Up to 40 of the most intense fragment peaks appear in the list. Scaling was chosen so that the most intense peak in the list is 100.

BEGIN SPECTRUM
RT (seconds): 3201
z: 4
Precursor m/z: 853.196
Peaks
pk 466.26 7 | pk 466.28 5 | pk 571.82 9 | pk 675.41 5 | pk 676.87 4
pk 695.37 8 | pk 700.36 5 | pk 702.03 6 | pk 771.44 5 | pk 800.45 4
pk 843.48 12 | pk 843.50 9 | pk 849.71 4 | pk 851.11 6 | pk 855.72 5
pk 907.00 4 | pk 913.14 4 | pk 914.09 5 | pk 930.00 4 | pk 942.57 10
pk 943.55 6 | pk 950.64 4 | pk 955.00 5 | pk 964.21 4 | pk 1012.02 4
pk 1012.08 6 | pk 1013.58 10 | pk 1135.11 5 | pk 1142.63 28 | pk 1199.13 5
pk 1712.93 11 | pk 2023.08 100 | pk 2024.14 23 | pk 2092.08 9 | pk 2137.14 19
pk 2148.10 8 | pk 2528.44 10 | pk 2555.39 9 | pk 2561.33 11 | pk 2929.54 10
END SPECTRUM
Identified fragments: [(676.87, "y13++"), (1712.93, "y16 +NVF"), (2023.08, "y19 +PNV"), (2137.14, "y20 +N"), (843.48, "b8"), (1142.63, "b11 +VAE"), (571.82, "b11++"), (955.00, "y18-NH3++")]
Likeliest peptide: DLHVPIPAVAEMNPNVNVFVPPRDGFSGPAPR, probability 60%
Neutral mass: 3408.755 Da

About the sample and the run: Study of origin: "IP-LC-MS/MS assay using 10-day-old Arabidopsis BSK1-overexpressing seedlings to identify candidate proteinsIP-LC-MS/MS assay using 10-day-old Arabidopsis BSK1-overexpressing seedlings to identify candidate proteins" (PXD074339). Taxonomy: Arabidopsis thaliana. Sample conditions: material: seedlings; time: 10 days; extract: anti-GFP immunoprecipitation. Peptides were produced with trypsin as the protease. Run on timsTOF Pro, fragmented with CID.